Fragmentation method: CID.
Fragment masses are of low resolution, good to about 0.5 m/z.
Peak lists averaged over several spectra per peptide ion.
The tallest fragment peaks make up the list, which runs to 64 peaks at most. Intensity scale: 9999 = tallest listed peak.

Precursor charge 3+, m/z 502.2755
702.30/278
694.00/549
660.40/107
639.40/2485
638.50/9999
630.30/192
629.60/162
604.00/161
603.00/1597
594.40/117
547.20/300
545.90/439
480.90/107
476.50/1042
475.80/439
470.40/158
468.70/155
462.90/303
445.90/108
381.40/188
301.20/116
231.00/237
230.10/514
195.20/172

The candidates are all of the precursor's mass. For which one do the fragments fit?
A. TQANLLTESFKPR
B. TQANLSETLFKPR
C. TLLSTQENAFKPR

Option B.

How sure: near certain, 99%
Interpreted peaks:
230.10  b2
545.90  y9++
547.20  y4
603.00  y10++
638.50  y11++
702.30  y12++